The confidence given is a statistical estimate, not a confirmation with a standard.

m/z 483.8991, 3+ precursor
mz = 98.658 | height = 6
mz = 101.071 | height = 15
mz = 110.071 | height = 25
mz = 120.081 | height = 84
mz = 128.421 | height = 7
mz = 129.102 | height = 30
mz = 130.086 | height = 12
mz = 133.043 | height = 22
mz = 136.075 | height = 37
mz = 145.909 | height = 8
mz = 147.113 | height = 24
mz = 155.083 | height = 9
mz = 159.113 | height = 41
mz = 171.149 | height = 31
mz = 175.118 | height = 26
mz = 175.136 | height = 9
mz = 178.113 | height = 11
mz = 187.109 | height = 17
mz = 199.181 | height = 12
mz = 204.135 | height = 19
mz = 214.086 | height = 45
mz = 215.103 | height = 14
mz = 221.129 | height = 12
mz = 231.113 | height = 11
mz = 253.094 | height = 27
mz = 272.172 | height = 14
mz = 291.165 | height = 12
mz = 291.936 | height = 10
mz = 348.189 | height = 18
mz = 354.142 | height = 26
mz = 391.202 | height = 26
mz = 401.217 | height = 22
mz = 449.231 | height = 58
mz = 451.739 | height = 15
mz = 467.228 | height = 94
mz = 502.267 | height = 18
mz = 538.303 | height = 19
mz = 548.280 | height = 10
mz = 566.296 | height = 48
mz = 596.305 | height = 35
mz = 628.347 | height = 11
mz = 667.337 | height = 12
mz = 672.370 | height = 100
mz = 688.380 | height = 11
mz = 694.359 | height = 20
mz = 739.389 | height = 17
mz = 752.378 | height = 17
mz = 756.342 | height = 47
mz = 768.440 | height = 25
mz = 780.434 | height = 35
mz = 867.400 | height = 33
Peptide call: HDTLVQC(cam)FTGSGK
Conf.: very high, 99%
Formula: C61H96N18O21S; Calculated monoisotopic mass: 1448.6718 Da; Error: +2.5 ppm; Matched intensity: 51%; Bonds covered: 11 of 12; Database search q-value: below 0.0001; Protein's organism: Toxoplasma gondii; Observed mass: 1448.675 Da; Order not fixed by the main ion series: H1-D2
Labelled peaks:
| m/z | ion |
|---|---|
| 101.07 | imm(Q) |
| 110.07 | imm(H) |
| 120.08 | imm(F) |
| 129.10 | y1-H2O |
| 130.09 | y1-NH3 |
| 133.04 | imm(C(cam)) |
| 147.11 | y1 |
| 187.11 | y2-NH3 |
| 204.14 | y2 |
| 253.09 | b2 |
| 291.17 | y3 |
| 348.19 | y4 |
| 354.14 | b3 |
| 449.23 | y5 |
| 467.23 | b4 |
| 538.30 | a5 |
| 548.28 | b5-H2O |
| 566.30 | b5 |
| 596.31 | y6 |
| 694.36 | b6 |
| 756.34 | y7 |

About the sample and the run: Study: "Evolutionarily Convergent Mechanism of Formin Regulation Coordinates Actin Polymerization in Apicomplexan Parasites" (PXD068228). Taxon: Toxoplasma gondii ME49. Experimental condition: strain: ME49; extract: in-gel tryptic digest. Enzyme: trypsin. Analysis was carried out on Orbitrap Eclipse.